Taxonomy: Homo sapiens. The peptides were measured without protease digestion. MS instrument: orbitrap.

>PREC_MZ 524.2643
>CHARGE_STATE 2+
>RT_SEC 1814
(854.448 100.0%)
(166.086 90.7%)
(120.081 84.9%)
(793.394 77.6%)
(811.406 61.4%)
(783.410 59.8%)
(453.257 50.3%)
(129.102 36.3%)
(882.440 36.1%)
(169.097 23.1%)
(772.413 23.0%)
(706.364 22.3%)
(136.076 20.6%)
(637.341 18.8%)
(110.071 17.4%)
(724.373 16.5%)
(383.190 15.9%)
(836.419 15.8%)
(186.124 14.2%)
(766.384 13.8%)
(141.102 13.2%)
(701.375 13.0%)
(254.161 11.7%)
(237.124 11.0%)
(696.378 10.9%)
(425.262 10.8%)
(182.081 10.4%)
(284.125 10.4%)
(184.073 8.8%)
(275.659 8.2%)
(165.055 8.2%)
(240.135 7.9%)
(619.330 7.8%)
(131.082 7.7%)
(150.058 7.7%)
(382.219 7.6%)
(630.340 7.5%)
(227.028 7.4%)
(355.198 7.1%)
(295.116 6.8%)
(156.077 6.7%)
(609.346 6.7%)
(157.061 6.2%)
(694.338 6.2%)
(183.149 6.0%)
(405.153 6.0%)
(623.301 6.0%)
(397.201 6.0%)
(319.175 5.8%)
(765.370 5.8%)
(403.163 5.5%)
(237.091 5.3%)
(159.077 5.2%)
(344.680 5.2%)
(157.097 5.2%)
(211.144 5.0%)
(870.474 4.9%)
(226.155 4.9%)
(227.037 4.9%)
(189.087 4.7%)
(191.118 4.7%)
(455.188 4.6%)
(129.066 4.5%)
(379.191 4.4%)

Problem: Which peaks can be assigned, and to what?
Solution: 166.086 = y1 +F, 237.124 = y2 +A, 254.161 = b2 +RP, 382.219 = b3 +Q, 453.257 = b4 +A, 275.659 = b5 2+ +P, 637.341 = b6 +S, 319.175 = b6 2+, 724.373 = b7 +S, 811.406 = b8 +S, 882.440 = b9 +A, 619.330 = b6-H2O, 706.364 = b7-H2O, 793.394 = b8-H2O, 397.201 = b8-H2O 2+, 425.262 = a4, 609.346 = a6, 696.378 = a7, 783.410 = a8, 854.448 = a9, 131.082 = int SA-CO, 141.102 = int AP-CO, 159.077 = int SA, 169.097 = int AP, 120.081 = immonium F

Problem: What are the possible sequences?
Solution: RPQAPSSSAF (prob. 99%)

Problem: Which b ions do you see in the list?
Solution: b2, b3, b4, b5, b6, b7, b8 and b9.

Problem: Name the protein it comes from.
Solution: Zinc finger protein 219 (ZNF219, Q9P2Y4), residues 154 to 163.

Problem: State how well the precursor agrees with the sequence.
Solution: A theoretical m/z of 524.2645 puts the error at -0.4 ppm.

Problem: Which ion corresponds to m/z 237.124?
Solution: Assignment for m/z 237.124: y2, i.e. the last 2 residues (AF), charge 1+.